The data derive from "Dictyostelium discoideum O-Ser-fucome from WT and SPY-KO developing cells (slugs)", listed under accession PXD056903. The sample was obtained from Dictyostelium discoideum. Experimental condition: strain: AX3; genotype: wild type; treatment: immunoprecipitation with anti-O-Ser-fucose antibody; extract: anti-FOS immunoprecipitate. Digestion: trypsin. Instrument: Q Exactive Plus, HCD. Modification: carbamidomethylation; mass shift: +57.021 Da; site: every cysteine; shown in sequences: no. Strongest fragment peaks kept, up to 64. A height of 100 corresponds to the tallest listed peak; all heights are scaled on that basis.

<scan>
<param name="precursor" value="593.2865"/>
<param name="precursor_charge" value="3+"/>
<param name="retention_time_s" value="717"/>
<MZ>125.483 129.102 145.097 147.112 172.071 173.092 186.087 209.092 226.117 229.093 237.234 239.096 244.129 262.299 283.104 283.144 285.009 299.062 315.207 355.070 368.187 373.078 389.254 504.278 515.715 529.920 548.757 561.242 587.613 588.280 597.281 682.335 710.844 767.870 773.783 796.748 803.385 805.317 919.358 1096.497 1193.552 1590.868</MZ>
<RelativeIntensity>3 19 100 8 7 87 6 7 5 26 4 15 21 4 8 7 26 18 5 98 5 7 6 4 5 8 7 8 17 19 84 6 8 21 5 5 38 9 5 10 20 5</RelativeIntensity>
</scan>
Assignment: TAANGGLPPNHDEDNKK
Est. probability: 0.99
Also possible: none found
PTMs: none
Precursor error: -0.8 ppm
Explained intensity: 68%
Bond coverage: 9 of 16
Taxon: Dictyostelium discoideum
Measured neutral mass: 1776.838 Da
Order taken from the database: T1-A2, G6-L7, P9-E13, N15-K16
Annotation:
- y1-H2O, 129.102
- a2, 145.097
- y1, 147.112
- NG internal, 172.071
- b2, 173.092
- AN internal, 186.087
- b3-H2O, 226.117
- NGG internal, 229.093
- b3, 244.129
- y3, 389.254
- y4, 504.278
- y9²⁺, 548.757
- PPNHD internal, 561.242
- parent-NH3³⁺, 587.613
- y10-H2O²⁺, 588.280
- y10²⁺, 597.281
- y12²⁺, 682.335
- y13²⁺, 710.844
- y14²⁺, 767.870
- y15²⁺, 803.385
- y9, 1096.497
- y10, 1193.552